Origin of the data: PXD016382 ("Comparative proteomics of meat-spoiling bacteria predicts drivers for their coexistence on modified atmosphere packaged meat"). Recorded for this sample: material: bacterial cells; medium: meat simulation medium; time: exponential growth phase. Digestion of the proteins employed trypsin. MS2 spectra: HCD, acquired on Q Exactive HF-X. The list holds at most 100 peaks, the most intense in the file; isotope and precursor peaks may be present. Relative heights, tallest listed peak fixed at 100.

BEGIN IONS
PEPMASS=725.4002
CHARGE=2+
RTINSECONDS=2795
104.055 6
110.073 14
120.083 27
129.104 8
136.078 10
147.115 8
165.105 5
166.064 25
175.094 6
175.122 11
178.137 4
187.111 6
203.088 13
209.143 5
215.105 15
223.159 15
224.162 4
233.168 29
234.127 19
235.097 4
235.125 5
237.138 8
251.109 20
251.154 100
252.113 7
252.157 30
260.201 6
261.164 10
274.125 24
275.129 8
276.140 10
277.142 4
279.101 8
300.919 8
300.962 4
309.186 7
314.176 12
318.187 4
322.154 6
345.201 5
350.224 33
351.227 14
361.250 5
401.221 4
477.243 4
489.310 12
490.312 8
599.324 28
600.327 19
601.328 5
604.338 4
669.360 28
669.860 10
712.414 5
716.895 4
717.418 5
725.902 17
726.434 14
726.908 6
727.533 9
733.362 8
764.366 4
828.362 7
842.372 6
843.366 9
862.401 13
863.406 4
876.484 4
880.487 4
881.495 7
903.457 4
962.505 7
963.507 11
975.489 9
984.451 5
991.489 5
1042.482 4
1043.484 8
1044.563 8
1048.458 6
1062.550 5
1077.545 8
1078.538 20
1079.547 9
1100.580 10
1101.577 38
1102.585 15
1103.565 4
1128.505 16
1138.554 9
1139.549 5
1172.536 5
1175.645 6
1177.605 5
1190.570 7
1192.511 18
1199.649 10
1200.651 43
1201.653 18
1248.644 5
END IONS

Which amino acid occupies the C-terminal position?
Lysine, K.

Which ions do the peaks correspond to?
147.115: y1 +K
260.201: y2 +L
361.250: y3 +T
489.310: y5 +GA
604.338: y6 +D
717.418: y7 +L
880.487: y8 +Y
1100.580: y10 +GY
1199.649: y11 +V
251.154: b2 +LH
350.224: b3 +V
129.104: y1-H2O
223.159: a2
716.895: precursor-NH3²⁺
110.073: Imm-H
136.078: Imm-Y
224.162: a2 iso1
252.157: b2 iso1
351.227: b3 iso1
490.312: y5 iso1

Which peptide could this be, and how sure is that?
LHVGYYLDGATLK
Match confidence: secure

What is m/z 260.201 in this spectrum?
That's y2 at m/z 260.201, in other words the last 2 residues (LK), charge 1+.